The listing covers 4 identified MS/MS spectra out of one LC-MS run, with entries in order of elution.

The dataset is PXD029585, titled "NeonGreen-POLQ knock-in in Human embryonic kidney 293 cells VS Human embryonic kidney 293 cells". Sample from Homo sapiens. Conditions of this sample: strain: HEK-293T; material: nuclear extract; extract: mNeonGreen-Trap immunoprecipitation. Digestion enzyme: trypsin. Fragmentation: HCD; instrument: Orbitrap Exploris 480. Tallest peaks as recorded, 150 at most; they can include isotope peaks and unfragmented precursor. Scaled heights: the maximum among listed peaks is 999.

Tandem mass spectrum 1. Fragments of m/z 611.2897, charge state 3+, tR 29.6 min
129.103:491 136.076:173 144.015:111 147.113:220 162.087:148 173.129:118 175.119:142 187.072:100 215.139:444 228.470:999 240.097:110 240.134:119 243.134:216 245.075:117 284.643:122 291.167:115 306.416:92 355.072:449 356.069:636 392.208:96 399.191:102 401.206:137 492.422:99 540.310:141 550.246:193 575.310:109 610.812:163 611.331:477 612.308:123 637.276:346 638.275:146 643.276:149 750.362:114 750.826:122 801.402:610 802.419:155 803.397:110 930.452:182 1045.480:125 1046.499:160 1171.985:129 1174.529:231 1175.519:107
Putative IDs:
1. IESSLQEDEPENDAKK, 90%
Bonds covered: 7 of 15
Matched peaks: 147.113 y(1), 575.310 y(5), 801.402 y(7), 401.206 y(7)^2+, 930.452 y(8), 1045.480 y(9), 1174.529 y(10), 243.134 b(2), 129.103 y(1)-H2O, 392.208 y(7)-H2O^2+, 643.276 y(11)-NH3^2+, 399.191 b(4)-H2O, 215.139 a(2)

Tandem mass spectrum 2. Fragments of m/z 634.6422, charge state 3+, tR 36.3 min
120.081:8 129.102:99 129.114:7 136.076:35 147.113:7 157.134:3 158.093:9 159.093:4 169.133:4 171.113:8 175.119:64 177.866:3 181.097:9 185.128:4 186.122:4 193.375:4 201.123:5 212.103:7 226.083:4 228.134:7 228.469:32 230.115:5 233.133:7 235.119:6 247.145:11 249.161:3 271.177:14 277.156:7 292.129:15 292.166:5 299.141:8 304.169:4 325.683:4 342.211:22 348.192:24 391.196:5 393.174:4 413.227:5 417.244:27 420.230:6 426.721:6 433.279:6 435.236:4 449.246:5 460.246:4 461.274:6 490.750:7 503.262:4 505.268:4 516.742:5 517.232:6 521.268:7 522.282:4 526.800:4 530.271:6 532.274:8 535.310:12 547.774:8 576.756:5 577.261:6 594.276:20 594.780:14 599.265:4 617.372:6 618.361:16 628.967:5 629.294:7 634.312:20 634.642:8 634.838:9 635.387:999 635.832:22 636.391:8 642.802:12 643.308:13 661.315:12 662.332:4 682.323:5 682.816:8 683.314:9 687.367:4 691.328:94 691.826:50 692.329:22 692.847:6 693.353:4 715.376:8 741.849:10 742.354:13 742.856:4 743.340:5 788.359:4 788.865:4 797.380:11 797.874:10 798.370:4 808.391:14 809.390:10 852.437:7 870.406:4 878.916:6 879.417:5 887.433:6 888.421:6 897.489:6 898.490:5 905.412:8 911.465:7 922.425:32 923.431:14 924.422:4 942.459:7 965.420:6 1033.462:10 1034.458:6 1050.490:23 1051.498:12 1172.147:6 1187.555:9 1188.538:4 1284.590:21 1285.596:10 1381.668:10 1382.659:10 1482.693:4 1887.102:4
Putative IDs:
1. KYQTPPHQNFEDLER, 99%
Bonds covered: 12 of 14
Matched peaks: 175.119 y(1), 417.244 y(3), 532.274 y(4), 661.315 y(5), 808.391 y(6), 922.425 y(7), 1050.490 y(8), 1187.555 y(9), 594.276 y(9)^2+, 1284.590 y(10), 642.802 y(10)^2+, 1381.668 y(11), 691.328 y(11)^2+, 1482.693 y(12), 741.849 y(12)^2+, 292.166 b(2), 420.230 b(3), 521.268 b(4), 715.376 b(6), 852.437 b(7), 426.721 b(7)^2+, 490.750 b(8)^2+, 547.774 b(9)^2+, 743.340 b(12)^2+, 158.093 y(1)-NH3, 643.308 y(5)-H2O, 905.412 y(7)-NH3, 1033.462 y(8)-NH3, 516.742 y(8)-H2O^2+, 517.232 y(8)-NH3^2+, 682.323 y(11)-H2O^2+, 682.816 y(11)-NH3^2+, 797.380 y(13)-NH3^2+, 503.262 b(4)-H2O, 628.967 precursor-NH3^3+, 634.642 precursor^3+, 212.103 internal QT-H2O, 230.115 internal QT, 235.119 internal PH, 292.129 internal YQ, 393.174 internal YQT, 120.081 imm. F, 129.114 imm. R, 136.076 imm. Y, 594.780 y(9)^2+ M+1, 683.314 y(11)-NH3^2+ M+1, 691.826 y(11)^2+ M+1, 692.329 y(11)^2+ M+2, 742.354 y(12)^2+ M+1, 742.856 y(12)^2+ M+2, 809.390 y(6) M+1, 923.431 y(7) M+1, 1034.458 y(8)-NH3 M+1, 1051.498 y(8) M+1, 1285.596 y(10) M+1, 1382.659 y(11) M+1

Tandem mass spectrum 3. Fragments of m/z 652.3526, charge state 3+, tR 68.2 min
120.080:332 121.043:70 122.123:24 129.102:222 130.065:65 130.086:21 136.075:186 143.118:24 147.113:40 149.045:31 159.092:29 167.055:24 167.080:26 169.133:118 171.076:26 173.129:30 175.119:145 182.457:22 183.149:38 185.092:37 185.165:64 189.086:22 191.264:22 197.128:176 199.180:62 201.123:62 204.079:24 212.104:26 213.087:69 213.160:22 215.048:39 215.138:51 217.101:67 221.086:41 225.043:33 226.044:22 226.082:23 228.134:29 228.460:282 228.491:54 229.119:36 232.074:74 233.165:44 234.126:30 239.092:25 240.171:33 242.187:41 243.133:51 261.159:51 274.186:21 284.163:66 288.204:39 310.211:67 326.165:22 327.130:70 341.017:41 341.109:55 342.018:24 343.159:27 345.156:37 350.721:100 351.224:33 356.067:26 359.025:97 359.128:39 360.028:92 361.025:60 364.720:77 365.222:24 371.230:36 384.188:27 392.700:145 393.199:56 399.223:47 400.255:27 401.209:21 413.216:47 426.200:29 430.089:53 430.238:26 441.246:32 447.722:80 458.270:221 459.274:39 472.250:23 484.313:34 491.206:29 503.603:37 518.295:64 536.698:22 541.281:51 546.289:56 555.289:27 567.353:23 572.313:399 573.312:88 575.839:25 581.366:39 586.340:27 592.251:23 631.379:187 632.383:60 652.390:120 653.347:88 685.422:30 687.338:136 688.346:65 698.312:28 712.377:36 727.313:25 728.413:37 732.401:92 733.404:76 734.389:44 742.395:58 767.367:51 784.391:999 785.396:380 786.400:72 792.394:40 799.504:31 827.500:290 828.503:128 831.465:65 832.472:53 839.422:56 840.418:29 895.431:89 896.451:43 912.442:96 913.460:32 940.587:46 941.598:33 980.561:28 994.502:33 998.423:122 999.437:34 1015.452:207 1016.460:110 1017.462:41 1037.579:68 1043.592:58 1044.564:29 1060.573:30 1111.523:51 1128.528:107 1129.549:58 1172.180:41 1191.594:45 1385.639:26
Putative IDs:
1. LKELFPVLCQPDNPSVR, 99%
Bonds covered: 14 of 16
Matched peaks: 175.119 y(1), 274.186 y(2), 458.270 y(4), 572.313 y(5), 687.338 y(6), 784.391 y(7), 392.700 y(7)^2+, 912.442 y(8), 1015.452 y(9), 1128.528 y(10), 242.187 b(2), 371.230 b(3), 484.313 b(4), 631.379 b(5), 364.720 b(6)^2+, 827.500 b(7), 940.587 b(8), 1043.592 b(9), 441.246 y(4)-NH3, 555.289 y(5)-NH3, 767.367 y(7)-NH3, 384.188 y(7)-NH3^2+, 895.431 y(8)-NH3, 447.722 y(8)-H2O^2+, 998.423 y(9)-NH3, 1111.523 y(10)-NH3, 799.504 a(7), 167.080 internal PS-H2O, 169.133 internal PV-CO, 185.092 internal PS, 185.165 internal VL-CO, 197.128 internal PV, 204.079 internal CQ-CO, 212.104 internal NP, 213.087 internal PD, 213.160 internal VL, 215.138 internal EL-CO, 217.101 internal LC, 232.074 internal CQ, 233.165 internal LF-CO, 243.133 internal EL, 261.159 internal LF, 310.211 internal PVL, 327.130 internal PDN, 345.156 internal LCQ, 518.295 internal KELF, 541.281 internal PVLCQ, 120.080 imm. F, 365.222 b(6)^2+ M+1, 393.199 y(7)^2+ M+1, 459.274 y(4) M+1, 573.312 y(5) M+1, 632.383 b(5) M+1, 688.346 y(6) M+1, 785.396 y(7) M+1, 786.400 y(7) M+2, 828.503 b(7) M+1, 941.598 b(8) M+1, 1016.460 y(9) M+1, 1017.462 y(9) M+2

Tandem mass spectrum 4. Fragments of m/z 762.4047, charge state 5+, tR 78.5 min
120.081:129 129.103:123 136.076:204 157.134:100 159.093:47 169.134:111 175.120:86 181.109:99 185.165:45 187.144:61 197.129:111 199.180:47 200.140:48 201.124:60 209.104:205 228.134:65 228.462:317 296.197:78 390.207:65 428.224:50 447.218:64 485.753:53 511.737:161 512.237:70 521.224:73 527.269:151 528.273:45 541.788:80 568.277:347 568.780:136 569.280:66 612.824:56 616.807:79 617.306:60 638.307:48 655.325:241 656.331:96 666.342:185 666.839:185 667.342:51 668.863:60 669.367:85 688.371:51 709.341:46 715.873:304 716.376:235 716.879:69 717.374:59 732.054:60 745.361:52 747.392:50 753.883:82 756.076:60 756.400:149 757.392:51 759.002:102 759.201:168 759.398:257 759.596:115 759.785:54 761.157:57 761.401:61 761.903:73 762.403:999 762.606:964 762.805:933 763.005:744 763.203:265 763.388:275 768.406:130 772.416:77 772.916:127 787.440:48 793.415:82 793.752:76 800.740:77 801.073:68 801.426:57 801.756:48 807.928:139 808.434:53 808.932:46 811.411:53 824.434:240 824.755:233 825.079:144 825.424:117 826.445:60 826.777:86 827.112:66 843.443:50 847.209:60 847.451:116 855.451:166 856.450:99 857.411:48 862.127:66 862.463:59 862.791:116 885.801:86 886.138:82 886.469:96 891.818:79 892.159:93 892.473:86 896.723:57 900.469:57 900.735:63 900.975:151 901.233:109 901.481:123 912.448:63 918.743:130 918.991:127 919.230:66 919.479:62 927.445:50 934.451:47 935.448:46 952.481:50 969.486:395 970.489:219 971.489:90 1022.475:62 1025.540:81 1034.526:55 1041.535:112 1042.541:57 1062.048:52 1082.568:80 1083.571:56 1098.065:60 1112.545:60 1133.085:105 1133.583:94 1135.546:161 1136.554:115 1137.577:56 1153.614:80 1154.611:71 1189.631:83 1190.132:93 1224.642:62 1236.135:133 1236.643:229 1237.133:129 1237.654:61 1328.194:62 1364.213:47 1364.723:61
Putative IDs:
1. HAVDGRQEEIPVVIAASEDRLGGAIAAINSIQHNTR, 99%
Bonds covered: 22 of 35
Matched peaks: 175.120 y(1), 390.207 y(3), 527.269 y(4), 655.325 y(5), 768.406 y(6), 855.451 y(7), 428.224 y(7)^2+, 969.486 y(8), 1082.568 y(9), 541.788 y(9)^2+, 1153.614 y(10), 1224.642 y(11), 612.824 y(11)^2+, 669.367 y(12)^2+, 1062.048 y(20)^2+, 732.054 y(21)^3+, 1133.085 y(22)^2+, 1189.631 y(23)^2+, 793.415 y(23)^3+, 826.445 y(24)^3+, 891.818 y(26)^3+, 209.104 b(2), 447.218 b(8)^2+, 1022.475 b(9), 511.737 b(9)^2+, 1135.546 b(10), 568.277 b(10)^2+, 616.807 b(11)^2+, 666.342 b(12)^2+, 715.873 b(13)^2+, 772.416 b(14)^2+, 807.928 b(15)^2+, 843.443 b(16)^2+, 800.740 b(23)^3+, 1236.135 b(24)^2+, 824.434 b(24)^3+, 862.127 b(25)^3+, 1328.194 b(26)^2+, 885.801 b(26)^3+, 638.307 y(5)-NH3, 181.109 a(2), 759.002 precursor-NH3^5+, 762.403 precursor^5+, 169.134 internal PV-CO, 197.129 internal PV, 200.140 internal IN-CO, 201.124 internal SI, 228.134 internal IN, 296.197 internal PVV, 512.237 b(9)^2+ M+1, 528.273 y(4) M+1, 568.780 b(10)^2+ M+1, 569.280 b(10)^2+ M+2, 617.306 b(11)^2+ M+1, 656.331 y(5) M+1, 666.839 b(12)^2+ M+1, 667.342 b(12)^2+ M+2, 716.376 b(13)^2+ M+1, 716.879 b(13)^2+ M+2, 759.201 precursor-NH3^5+ M+1, 759.398 precursor-NH3^5+ M+2, 759.596 precursor-NH3^5+ M+3, 762.606 precursor^5+ M+1, 762.805 precursor^5+ M+2, 763.005 precursor^5+ M+3, 772.916 b(14)^2+ M+1, 793.752 y(23)^3+ M+1, 801.073 b(23)^3+ M+1, 808.434 b(15)^2+ M+1, 808.932 b(15)^2+ M+2, 826.777 y(24)^3+ M+1, 827.112 y(24)^3+ M+2, 856.450 y(7) M+1, 862.463 b(25)^3+ M+1, 862.791 b(25)^3+ M+2, 886.138 b(26)^3+ M+1, 886.469 b(26)^3+ M+2, 892.159 y(26)^3+ M+1, 970.489 y(8) M+1, 971.489 y(8) M+2, 1083.571 y(9) M+1, 1133.583 y(22)^2+ M+1, 1136.554 b(10) M+1, 1154.611 y(10) M+1, 1190.132 y(23)^2+ M+1, 1236.643 b(24)^2+ M+1